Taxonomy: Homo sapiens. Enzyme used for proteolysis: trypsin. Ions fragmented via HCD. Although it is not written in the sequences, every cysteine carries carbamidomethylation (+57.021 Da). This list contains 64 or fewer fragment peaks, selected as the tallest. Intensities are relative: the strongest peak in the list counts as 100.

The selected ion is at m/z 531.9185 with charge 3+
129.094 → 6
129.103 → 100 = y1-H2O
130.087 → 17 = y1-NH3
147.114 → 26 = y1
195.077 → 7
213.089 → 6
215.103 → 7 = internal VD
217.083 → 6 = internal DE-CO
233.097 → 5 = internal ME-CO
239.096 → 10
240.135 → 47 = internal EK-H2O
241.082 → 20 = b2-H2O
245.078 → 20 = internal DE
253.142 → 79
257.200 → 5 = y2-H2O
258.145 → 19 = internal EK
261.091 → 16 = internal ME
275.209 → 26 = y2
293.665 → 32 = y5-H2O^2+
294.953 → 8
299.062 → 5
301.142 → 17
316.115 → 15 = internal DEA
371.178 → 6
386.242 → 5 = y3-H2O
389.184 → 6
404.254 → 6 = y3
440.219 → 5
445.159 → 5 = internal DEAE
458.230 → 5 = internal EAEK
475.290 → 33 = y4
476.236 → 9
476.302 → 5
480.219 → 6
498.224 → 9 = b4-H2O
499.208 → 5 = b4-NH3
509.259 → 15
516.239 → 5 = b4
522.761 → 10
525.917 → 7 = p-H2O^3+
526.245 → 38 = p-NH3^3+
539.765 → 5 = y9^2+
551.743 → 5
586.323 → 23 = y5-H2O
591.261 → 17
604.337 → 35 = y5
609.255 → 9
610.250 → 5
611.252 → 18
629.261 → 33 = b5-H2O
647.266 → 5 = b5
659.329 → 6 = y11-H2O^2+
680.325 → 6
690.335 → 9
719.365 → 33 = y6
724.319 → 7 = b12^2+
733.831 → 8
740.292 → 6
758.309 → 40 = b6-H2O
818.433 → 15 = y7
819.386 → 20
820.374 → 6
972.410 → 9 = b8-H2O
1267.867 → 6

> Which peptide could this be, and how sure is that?
EEEKMEVDEAEKK
Conf.: very strong, 99%

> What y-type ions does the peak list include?
y1, y2, y3, y4, y5, y6, y7 and y9.

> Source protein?
26S proteasome non-ATPase regulatory subunit 1 (PSMD1, Q99460), residues 850 to 862.

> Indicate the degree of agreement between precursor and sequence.
We calculate m/z 531.9153, so the error is +6.1 ppm.

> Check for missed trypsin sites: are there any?
2 in total, after K4 and K12.